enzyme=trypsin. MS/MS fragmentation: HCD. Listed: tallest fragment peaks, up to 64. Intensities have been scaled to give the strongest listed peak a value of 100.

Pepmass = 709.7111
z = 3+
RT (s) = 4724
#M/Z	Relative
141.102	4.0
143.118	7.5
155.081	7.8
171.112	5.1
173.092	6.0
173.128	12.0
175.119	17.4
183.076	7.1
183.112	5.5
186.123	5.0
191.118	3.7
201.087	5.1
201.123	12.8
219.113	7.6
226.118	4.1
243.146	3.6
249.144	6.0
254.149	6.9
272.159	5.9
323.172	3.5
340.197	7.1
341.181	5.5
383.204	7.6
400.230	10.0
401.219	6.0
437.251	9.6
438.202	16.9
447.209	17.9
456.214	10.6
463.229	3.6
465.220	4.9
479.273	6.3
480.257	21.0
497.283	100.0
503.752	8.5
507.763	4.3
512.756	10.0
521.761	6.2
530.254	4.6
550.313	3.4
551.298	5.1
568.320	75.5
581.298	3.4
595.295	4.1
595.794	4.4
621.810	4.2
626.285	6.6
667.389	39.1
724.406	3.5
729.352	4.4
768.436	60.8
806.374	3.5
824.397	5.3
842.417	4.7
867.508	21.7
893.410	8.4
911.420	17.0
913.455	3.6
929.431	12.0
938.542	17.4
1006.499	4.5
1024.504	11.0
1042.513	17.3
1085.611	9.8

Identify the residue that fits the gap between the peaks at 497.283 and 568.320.
Taking the difference yields 71.037, in agreement with alanine (A), residue mass 71.037.

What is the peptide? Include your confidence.
EAGGKSGGPTSLFAVTVAPPGAR
Estimated probability: 99%

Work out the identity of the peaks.
497.283 → y5+
568.320 → y6+
768.436 → y8+
667.389 → y7+
867.508 → y9+
480.257 → y5-NH3+
175.119 → y1+
938.542 → y10+
1042.513 → b12+
911.420 → b11-H2O+
201.123 → SL internal
173.128 → SL-CO internal
929.431 → b11+
1024.504 → b12-H2O+
456.214 → b11-H2O++
400.230 → y4+
512.756 → b12-H2O++
1085.611 → y11+
155.081 → GP internal
219.113 → FA internal
383.204 → y4-NH3+
143.118 → AV-CO internal
183.076 → b2-H2O+
254.149 → AVT-H2O internal
626.285 → b8-H2O+
521.761 → b12++
173.092 → a2+
249.144 → y5++
272.159 → AVT internal
183.112 → SL-H2O internal
824.397 → b10-H2O+
171.112 → AV internal
551.298 → y6-NH3+
201.087 → b2+
186.123 → GK internal
465.220 → b11++
530.254 → b6+
595.794 → b13++ isotope
621.810 → b14-H2O++
595.295 → b13++
226.118 → PGA internal
191.118 → FA-CO internal
243.146 → GGK internal
323.172 → APPG internal

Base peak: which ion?
The peak at m/z 497.283 comes from y5+, that is, the last 5 residues (PPGAR), charge 1+.

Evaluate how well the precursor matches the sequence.
Taking 709.7113 as the calculated m/z, the error equals -0.3 ppm.